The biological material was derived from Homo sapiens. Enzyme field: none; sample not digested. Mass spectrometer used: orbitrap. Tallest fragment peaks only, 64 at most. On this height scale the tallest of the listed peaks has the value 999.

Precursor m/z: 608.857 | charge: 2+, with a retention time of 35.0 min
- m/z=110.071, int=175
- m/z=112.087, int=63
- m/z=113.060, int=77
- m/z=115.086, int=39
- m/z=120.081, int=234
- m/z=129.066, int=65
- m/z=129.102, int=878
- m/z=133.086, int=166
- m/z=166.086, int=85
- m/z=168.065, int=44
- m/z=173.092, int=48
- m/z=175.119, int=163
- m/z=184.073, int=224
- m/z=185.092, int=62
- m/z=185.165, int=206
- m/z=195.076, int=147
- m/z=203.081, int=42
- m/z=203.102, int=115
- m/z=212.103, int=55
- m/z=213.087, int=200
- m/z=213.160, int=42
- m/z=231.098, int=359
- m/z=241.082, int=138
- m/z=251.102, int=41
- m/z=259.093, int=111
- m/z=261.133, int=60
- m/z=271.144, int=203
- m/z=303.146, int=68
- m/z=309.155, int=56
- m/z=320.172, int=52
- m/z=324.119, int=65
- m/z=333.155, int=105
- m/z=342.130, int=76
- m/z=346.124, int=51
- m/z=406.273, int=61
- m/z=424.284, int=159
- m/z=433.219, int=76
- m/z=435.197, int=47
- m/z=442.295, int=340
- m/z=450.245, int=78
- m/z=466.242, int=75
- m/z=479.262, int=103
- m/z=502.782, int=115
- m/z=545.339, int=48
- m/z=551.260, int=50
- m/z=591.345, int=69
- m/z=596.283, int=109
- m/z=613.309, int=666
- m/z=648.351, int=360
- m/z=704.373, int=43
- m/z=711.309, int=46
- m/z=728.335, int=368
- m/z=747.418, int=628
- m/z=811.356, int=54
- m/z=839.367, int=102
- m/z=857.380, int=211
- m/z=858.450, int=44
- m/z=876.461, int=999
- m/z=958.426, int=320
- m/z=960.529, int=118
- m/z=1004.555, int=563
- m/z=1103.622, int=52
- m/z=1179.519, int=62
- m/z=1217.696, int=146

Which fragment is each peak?
175.12: y1; 545.34: y5; 648.35: y6; 747.42: y7; 876.46: y8; 1004.56: y9; 502.78: y9++; 1103.62: y10; 213.16: b2; 858.45: y8-H2O; 185.17: a2; 112.09: immonium R-NH3

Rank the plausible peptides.
* IVKEVCTVVAR: 0.99
Probable second peptide in the scan: EETEDYRQF, charge 2, m/z 608.76; its peaks: 166.09: y1; 259.09: b2; 450.25: y3; 613.31: y4; 728.34: y5; 857.38: y6; 958.43: y7